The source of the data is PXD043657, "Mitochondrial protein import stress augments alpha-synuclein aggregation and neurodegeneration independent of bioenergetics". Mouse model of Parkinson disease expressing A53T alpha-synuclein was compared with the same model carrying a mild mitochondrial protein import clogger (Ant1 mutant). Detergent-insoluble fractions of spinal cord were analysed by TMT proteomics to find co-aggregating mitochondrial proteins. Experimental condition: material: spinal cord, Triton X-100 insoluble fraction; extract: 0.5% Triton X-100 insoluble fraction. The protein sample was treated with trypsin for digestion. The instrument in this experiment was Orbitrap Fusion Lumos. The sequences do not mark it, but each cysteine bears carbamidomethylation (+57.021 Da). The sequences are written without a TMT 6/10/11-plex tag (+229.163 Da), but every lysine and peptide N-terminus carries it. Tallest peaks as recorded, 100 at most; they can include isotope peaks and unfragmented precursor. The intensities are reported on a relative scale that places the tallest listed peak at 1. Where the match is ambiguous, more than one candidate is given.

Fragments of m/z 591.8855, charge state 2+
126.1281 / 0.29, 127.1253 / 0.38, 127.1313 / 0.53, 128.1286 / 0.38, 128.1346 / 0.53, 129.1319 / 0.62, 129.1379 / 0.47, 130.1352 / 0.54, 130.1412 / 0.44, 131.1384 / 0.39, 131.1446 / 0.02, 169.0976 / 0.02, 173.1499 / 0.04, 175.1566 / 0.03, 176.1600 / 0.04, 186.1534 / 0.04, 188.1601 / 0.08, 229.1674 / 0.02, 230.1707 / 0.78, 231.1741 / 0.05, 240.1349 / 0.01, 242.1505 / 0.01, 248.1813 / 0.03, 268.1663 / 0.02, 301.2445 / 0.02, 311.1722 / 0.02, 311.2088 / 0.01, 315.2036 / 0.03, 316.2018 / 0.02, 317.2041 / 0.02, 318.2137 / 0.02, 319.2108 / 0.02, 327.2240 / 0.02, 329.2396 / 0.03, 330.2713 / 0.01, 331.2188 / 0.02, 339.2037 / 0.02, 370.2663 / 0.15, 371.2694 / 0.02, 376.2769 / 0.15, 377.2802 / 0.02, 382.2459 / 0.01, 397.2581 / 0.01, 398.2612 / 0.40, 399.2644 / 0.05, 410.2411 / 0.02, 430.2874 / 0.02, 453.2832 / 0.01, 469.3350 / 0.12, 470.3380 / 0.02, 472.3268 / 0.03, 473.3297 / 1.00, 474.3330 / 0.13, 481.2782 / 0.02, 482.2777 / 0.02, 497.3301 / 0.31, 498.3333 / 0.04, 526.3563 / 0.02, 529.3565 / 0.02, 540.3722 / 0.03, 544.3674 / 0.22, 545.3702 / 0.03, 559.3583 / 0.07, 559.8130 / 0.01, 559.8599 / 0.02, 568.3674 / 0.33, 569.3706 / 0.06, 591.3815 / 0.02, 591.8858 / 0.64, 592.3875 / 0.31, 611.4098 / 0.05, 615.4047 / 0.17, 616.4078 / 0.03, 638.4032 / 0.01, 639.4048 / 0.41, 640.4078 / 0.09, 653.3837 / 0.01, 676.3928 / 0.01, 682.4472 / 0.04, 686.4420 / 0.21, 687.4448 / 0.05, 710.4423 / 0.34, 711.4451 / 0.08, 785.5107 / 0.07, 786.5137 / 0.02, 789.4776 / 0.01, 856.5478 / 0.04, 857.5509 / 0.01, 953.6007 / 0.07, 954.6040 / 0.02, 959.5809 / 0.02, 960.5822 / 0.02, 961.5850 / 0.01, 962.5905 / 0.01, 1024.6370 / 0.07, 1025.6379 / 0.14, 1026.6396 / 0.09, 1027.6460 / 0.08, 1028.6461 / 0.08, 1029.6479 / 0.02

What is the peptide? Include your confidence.
PAVAAAPK (prob. 99%)

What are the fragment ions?
376.28 (y1); 473.33 (y2); 544.37 (y3); 615.40 (y4); 686.44 (y5); 785.51 (y6); 856.55 (y7); 327.22 (b1); 398.26 (b2); 497.33 (b3); 568.37 (b4); 639.40 (b5); 710.44 (b6); 526.36 (y3-H2O); 789.48 (b7-H2O); 370.27 (a2); 469.34 (a3); 540.37 (a4); 611.41 (a5); 682.45 (a6); 591.89 (precursor^2+); 169.10 (internal-AP); 240.13 (internal-AAP); 242.15 (internal-AVA); 311.17 (internal-AAAP); 230.17 (tag ion); 126.13 (tag reporter); 127.13 (tag reporter); 127.13 (tag reporter); 128.13 (tag reporter); 128.13 (tag reporter); 129.13 (tag reporter); 129.14 (tag reporter); 130.14 (tag reporter); 130.14 (tag reporter); 131.14 (tag reporter); 131.14 (tag reporter); 231.17 (tag ion isotope); 371.27 (a2 isotope); 377.28 (y1 isotope); 399.26 (b2 isotope); 470.34 (a3 isotope); 474.33 (y2 isotope); 498.33 (b3 isotope); 545.37 (y3 isotope); 569.37 (b4 isotope); 592.39 (precursor^2+ isotope); 616.41 (y4 isotope); 640.41 (b5 isotope); 687.44 (y5 isotope); 711.45 (b6 isotope); 786.51 (y6 isotope); 857.55 (y7 isotope)

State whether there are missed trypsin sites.
No missed sites.

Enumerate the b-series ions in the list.
b1, b2, b3, b4, b5 and b6.